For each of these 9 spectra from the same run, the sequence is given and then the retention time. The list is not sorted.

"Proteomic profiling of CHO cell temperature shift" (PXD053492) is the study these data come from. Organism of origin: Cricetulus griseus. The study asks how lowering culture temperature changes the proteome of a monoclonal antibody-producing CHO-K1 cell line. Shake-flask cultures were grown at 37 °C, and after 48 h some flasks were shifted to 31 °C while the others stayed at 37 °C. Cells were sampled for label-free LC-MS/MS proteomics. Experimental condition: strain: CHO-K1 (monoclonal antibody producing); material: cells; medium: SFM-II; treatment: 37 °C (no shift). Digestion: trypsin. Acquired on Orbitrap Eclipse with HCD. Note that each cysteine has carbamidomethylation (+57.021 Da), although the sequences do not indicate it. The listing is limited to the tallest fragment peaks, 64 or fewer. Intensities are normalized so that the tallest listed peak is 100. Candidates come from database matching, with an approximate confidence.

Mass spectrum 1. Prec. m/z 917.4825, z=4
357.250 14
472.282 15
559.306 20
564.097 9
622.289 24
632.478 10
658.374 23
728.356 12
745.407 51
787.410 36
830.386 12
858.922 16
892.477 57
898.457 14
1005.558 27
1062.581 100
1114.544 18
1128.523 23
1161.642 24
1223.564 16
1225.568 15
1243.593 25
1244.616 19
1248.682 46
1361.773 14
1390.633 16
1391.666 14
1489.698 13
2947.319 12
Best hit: ANDGKIEGLTDEFVNLEFLSLISVGLFSVSDLPK (confidence 0.99)
Fragment matches: {"y3+": 357.250, "y4+": 472.282, "y5+": 559.306, "y6+": 658.374, "y7+": 745.407, "y8+": 892.477, "y9+": 1005.558, "y10+": 1062.581, "y11+": 1161.642, "y12+": 1248.682, "y13+": 1361.773, "b7+": 728.356, "b9+": 898.457, "b11+": 1114.544, "b12+": 1243.593, "b12++": 622.289, "b13+": 1390.633, "b14+": 1489.698, "b16++": 858.922, "b12-H2O+": 1225.568, "b23-H2O++": 1244.616}
tR = 147.4 min

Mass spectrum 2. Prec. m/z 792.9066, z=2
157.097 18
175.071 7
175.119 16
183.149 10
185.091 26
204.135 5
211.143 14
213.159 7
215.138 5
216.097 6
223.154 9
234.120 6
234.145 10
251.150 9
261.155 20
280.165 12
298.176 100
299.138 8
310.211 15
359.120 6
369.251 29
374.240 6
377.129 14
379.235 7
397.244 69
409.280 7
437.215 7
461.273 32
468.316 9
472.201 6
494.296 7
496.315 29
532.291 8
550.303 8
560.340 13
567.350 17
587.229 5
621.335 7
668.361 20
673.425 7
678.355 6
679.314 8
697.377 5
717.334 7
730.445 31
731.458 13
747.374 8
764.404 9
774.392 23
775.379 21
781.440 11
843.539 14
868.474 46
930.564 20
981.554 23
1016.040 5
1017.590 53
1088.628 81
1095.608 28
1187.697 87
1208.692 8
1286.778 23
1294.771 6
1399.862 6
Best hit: SSSDLNLSISSFLSK (confidence 0.99)
Fragment matches: {"y2+": 234.145, "y4+": 494.296, "y6+": 668.361, "y7+": 781.440, "y8+": 868.474, "y9+": 981.554, "y10+": 1095.608, "y11+": 1208.692, "b2+": 175.071, "b4+": 377.129, "b7+": 717.334, "y7-NH3+": 764.404, "b4-H2O+": 359.120, "b5-H2O+": 472.201, "b6-NH3+": 587.229}
tR = 109.4 min

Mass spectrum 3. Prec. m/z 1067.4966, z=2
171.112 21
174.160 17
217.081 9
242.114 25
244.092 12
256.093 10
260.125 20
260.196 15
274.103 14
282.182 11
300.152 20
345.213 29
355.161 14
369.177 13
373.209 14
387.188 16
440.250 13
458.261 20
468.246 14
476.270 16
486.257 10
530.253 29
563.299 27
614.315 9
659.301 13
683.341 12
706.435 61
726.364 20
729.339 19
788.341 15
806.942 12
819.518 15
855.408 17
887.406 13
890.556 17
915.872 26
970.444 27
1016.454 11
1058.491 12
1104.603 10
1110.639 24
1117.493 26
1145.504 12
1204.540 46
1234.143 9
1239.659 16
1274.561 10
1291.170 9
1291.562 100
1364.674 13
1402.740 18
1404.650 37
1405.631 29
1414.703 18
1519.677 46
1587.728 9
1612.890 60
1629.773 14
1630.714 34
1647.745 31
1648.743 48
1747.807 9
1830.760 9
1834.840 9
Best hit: LGESVQDLSSFDEYSSELK via the M+1 peak (confidence 0.90)
Fragment matches: {"y2+": 260.196, "y4+": 476.270, "y5+": 563.299, "y6+": 726.364, "y7+": 855.408, "y8+": 970.444, "y9+": 1117.493, "y10+": 1204.540, "y11+": 1291.562, "y12+": 1404.650, "y13+": 1519.677, "y14+": 1647.745, "b2+": 171.112, "b3+": 300.152, "b4+": 387.188, "b5+": 486.257, "b6+": 614.315, "b7+": 729.339, "y4-H2O+": 458.261, "y14-NH3+": 1630.714, "b4-H2O+": 369.177, "b5-H2O+": 468.246, "prec-NH3++": 1058.491, "int. ES": 217.081, "int. QD": 244.092, "int. GES-H2O": 256.093, "int. GES": 274.103, "y14+ isotope": 1648.743}
Probably mixed in: TTGIVM[+15.9949]DSGDGVTHTVPIYEGYALPHAILR [z=3] - b3+ 260.125, b4+ 373.209, y6+ 706.435, y7+ 819.518, y8+ 890.556, y10+ 1110.639, y12+ 1402.740, b16+ 1587.728, y14+ 1612.890
tR = 101.5 min

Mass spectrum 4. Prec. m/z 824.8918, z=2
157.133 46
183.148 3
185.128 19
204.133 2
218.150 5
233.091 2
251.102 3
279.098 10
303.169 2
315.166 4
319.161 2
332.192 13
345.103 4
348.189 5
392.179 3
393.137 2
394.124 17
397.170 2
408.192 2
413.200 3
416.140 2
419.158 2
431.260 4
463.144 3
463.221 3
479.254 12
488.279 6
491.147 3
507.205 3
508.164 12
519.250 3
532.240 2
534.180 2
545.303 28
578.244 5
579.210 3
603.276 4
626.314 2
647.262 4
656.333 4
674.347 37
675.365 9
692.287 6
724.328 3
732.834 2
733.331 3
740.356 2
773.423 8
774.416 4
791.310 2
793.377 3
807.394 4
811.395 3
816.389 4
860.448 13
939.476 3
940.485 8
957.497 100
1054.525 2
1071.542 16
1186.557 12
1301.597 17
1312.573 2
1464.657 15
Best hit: AIYDDNPSVEGGVNAK (confidence 0.99)
Fragment matches: {"y2+": 218.150, "y3+": 332.192, "y4+": 431.260, "y5+": 488.279, "y6+": 545.303, "y7+": 674.347, "y8+": 773.423, "y9+": 860.448, "y10+": 957.497, "y10++": 479.254, "y11+": 1071.542, "y12+": 1186.557, "y13+": 1301.597, "y14+": 1464.657, "y14++": 732.834, "b2+": 185.128, "b3+": 348.189, "b4+": 463.221, "b5+": 578.244, "b6+": 692.287, "y3-NH3+": 315.166, "y7-H2O+": 656.333, "y11-NH3+": 1054.525, "y14-NH3++": 724.328, "a2+": 157.133, "prec-NH3++": 816.389, "int. YD-CO": 251.102, "int. YD": 279.098, "int. DDN": 345.103, "int. IYD": 392.179, "int. YDD": 394.124, "int. PSVE": 413.200, "int. IYDD": 507.205, "int. YDDN": 508.164, "y14++ isotope": 733.331}
tR = 58.3 min

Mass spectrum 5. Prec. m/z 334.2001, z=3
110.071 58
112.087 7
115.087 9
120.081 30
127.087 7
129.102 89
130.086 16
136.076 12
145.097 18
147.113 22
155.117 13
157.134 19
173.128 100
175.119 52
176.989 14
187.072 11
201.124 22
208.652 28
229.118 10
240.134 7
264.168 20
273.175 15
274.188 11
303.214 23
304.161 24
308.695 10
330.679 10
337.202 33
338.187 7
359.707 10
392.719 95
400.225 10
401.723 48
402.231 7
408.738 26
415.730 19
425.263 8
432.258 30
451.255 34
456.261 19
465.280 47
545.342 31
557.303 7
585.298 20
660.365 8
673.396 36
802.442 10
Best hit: ALRDELKR (confidence 0.99)
Fragment matches: {"y1+": 175.119, "y2+": 303.214, "y3++": 208.652, "y4+": 545.342, "y4++": 273.175, "y5+": 660.365, "y6++": 408.738, "y7++": 465.280, "b4+": 456.261, "b5+": 585.298, "y4-H2O++": 264.168, "y6-NH3++": 400.225, "a2+": 157.134, "a5+": 557.303, "Imm-R-NH3": 112.087}
tR = 23.4 min

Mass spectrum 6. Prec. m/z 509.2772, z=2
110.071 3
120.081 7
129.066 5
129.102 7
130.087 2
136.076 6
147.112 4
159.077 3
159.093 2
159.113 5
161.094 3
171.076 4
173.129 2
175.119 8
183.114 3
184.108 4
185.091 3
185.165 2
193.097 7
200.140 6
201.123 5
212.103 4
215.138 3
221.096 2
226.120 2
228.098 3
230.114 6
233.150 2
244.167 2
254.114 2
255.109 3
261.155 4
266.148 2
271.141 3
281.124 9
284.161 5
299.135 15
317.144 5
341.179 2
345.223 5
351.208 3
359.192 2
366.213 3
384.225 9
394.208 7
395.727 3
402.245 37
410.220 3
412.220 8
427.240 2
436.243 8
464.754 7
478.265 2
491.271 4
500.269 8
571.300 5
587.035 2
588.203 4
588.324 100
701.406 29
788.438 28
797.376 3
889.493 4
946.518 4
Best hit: AGTSIWGGLR (confidence 0.99)
Fragment matches: {"y1+": 175.119, "y3+": 345.223, "y4+": 402.245, "y5+": 588.324, "y6+": 701.406, "y6++": 351.208, "y7+": 788.438, "y8+": 889.493, "y9+": 946.518, "b2+": 129.066, "b3+": 230.114, "b4+": 317.144, "y5-NH3+": 571.300, "y8-H2O++": 436.243, "y9-H2O++": 464.754, "b3-H2O+": 212.103, "b4-H2O+": 299.135, "b5-H2O+": 412.220, "prec-H2O++": 500.269, "int. GT": 159.077, "int. SI-CO": 173.129, "int. SI-H2O": 183.114, "int. SI": 201.123, "int. GTSI": 359.192, "Imm-W": 159.093}
tR = 71.4 min

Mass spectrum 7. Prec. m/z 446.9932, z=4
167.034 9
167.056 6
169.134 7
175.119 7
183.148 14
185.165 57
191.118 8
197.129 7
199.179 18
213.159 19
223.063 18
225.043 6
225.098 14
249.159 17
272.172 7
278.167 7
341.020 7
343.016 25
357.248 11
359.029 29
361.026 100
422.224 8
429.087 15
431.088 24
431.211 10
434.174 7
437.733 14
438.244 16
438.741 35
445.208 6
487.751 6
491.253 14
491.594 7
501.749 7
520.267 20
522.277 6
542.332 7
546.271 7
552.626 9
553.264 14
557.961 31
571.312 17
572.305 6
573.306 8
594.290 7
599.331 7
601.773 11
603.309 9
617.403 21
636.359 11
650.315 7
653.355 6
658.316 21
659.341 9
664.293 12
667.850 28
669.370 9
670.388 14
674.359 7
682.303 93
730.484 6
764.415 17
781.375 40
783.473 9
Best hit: ILSHHYNHLQGQPIK (confidence 0.99)
Fragment matches: {"y3+": 357.248, "y5+": 542.332, "y6+": 670.388, "y7+": 783.473, "y11++": 667.850, "y12+++": 491.253, "y13+++": 520.267, "y14+++": 557.961, "b8++": 501.749, "y6-NH3+": 653.355, "y11-NH3++": 659.341, "a2+": 199.179}
Probably mixed in: IVEMSTSK [z=2] - b2+ 213.159, y4+ 422.224, y5+ 553.264, y6+ 682.303, y7+ 781.375
tR = 29.6 min

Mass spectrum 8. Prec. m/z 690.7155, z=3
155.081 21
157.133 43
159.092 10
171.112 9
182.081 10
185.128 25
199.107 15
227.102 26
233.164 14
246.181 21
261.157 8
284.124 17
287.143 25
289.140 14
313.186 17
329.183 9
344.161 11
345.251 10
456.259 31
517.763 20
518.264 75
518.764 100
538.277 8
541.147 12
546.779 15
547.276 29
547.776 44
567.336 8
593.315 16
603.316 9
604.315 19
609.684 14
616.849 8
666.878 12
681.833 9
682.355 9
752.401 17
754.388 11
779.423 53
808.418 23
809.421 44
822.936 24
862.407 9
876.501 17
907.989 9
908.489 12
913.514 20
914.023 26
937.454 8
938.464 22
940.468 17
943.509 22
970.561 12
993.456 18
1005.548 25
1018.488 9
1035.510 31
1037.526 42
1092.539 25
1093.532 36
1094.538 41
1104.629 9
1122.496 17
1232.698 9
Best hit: ALAGLSPEVQVEGLLHPSPR (confidence 0.99)
Fragment matches: {"y4+": 456.259, "y5+": 593.315, "y8+": 876.501, "y9+": 1005.548, "y10+": 1104.629, "y11+": 1232.698, "y11++": 616.849, "y14++": 779.423, "y15++": 822.936, "y17++": 907.989, "y18++": 943.509, "b2+": 185.128, "b4+": 313.186, "a2+": 157.133, "int. AGLS": 329.183, "y17++ isotope": 908.489}
tR = 97.4 min

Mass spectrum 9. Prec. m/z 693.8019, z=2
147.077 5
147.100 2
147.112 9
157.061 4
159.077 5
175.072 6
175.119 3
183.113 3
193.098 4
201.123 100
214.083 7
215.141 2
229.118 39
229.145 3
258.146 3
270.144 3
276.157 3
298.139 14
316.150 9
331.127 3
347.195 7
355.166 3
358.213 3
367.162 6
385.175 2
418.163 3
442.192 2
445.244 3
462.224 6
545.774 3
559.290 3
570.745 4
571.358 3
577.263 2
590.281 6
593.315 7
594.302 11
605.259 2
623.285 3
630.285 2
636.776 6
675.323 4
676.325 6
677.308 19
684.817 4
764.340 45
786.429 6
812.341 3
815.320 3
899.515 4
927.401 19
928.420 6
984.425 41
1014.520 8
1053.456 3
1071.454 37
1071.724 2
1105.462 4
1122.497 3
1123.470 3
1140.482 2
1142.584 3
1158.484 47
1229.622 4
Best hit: DLSSGYSSQDAEK (confidence 0.99)
Fragment matches: {"y1+": 147.112, "y2+": 276.157, "y3+": 347.195, "y4+": 462.224, "y5+": 590.281, "y6+": 677.308, "y7+": 764.340, "y8+": 927.401, "y9+": 984.425, "y10+": 1071.454, "y11+": 1158.484, "b2+": 229.118, "b3+": 316.150, "y2-H2O+": 258.146, "y10-H2O+": 1053.456, "y11-H2O+": 1140.482, "y11-H2O++": 570.745, "b3-H2O+": 298.139, "b4-H2O+": 385.175, "b5-H2O+": 442.192, "b6-H2O+": 605.259, "a2+": 201.123, "int. SS-CO": 147.077, "int. SS-H2O": 157.061, "int. SS": 175.072}
tR = 40.9 min